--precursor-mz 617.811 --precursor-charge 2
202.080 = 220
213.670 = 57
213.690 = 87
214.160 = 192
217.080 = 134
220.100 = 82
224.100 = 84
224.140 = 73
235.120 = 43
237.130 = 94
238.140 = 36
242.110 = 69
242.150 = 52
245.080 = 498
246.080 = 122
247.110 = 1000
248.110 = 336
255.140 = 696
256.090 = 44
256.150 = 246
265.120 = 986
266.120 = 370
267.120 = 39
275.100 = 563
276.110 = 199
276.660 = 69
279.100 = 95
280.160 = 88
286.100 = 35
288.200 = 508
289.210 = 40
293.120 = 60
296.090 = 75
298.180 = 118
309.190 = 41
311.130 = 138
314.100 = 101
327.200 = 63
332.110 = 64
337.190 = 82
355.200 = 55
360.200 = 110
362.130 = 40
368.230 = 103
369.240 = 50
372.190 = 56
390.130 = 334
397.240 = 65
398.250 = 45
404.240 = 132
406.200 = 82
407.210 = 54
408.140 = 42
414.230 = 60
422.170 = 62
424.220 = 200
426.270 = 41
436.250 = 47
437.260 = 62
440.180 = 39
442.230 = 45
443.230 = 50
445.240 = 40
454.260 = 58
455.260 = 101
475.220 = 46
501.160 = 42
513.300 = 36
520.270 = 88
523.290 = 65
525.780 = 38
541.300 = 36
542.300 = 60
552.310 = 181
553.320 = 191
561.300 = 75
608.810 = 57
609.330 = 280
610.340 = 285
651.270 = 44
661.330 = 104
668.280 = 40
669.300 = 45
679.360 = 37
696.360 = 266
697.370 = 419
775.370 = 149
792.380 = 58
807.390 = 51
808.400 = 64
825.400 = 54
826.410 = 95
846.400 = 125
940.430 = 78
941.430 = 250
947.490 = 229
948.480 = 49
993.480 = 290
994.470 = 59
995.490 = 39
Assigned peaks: 360.20 [y3], 475.22 [y4], 775.37 [y7], 846.40 [y8], 993.48 [y9], 242.15 [b2], 661.33 [b6], 224.14 [b2-H2O], 372.19 [b3-NH3], 443.23 [b4-NH3], 608.81 [parent-H2O 2+]
Match: QIFANSVDNAR
Match confidence: moderate
Competing matches: none close
Precursor neutral mass: 1233.607 Da

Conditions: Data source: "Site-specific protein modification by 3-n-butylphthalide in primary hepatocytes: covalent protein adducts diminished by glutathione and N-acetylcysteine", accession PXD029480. Biological source: Rattus norvegicus. Peptides were produced with trypsin as the protease. The instrument in this experiment was Q Exactive HF-X.